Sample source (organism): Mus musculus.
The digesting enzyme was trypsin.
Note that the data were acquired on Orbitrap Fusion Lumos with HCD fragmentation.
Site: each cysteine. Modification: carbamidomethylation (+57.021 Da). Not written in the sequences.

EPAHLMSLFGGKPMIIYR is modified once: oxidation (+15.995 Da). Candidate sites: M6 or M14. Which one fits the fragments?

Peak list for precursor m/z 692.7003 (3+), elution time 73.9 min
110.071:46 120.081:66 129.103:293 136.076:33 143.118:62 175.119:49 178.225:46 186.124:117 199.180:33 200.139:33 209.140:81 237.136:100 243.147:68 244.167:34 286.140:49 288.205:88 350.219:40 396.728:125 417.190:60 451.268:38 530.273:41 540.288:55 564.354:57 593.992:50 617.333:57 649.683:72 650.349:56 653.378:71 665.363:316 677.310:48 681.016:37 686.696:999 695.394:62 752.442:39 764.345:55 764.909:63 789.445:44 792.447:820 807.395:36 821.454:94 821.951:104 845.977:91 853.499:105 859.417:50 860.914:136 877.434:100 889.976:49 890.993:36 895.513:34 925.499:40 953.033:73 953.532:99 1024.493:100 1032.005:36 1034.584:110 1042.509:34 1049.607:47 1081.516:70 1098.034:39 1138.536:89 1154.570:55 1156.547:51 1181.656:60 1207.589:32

Fits M6, not M14: y6(2+) at 396.728, y6 at 792.447 and y9 at 1034.584. M6 is the modified position, so the peptide reads EPAHLM(ox)SLFGGKPMIIYR.

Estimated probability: 0.99
Ions assigned: [(110.071, "immonium H"), (120.081, "immonium F"), (136.076, "immonium Y"), (175.119, "y1"), (186.124, "internal GK"), (243.147, "internal GGK"), (396.728, "y6(2+)"), (417.190, "b4-18"), (451.268, "y3"), (530.273, "b5-18"), (564.354, "y4"), (617.333, "y16(3+)"), (649.683, "y17(3+)"), (677.310, "b6-18"), (686.696, "p-18(3+)"), (695.394, "y5"), (764.345, "b7-18"), (764.909, "y13(2+)"), (792.447, "y6"), (821.454, "y14(2+)"), (821.951, "y14(2+) isotope"), (877.434, "b8-18"), (889.976, "y15(2+)"), (925.499, "y16(2+)"), (1024.493, "b9-18"), (1034.584, "y9"), (1042.509, "b9"), (1081.516, "b10-18"), (1138.536, "b11-18"), (1156.547, "b11"), (1181.656, "y10")]
Further peaks fit a co-eluting peptide: HVIIIMTDGLHNM(ox)GGDPVTVIHDIR/4 at m/z 693.11, with b2 237.136, y2 288.205, b3 350.219, y4 540.288, y5 653.378, y6 752.442, y7 853.499